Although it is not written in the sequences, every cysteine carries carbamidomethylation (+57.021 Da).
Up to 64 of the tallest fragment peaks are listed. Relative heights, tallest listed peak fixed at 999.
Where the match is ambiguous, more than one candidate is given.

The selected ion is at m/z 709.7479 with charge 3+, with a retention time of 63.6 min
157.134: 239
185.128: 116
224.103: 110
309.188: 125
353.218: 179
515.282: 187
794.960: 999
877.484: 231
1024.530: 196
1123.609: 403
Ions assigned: a2 = 157.134, b2 = 185.128, int. PLAA = 353.218, y5 = 515.282, y15²⁺ = 794.960, y8 = 877.484, y9 = 1024.530, y10 = 1123.609
Top hit: ALGPSIPLAAIVFSFKPPSSK (0.90)
Modifications: none; Elemental formula: C102H163N23O26; Matched intensity: 92%; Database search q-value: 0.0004; From protein: Peptidase M3A/M3B catalytic domain-containing protein (NEZAVI_LOCUS9663, A0A9P0MPX3); Protein's organism: Nezara viridula; Precursor neutral mass: 2126.222 Da; Residues whose order the peaks leave open: A1-L2, G3-I6, P7-I11, S14-K16, P17-K21

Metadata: Species of origin: Nezara viridula. Digestion was done with trypsin. Instrument: Q Exactive Plus.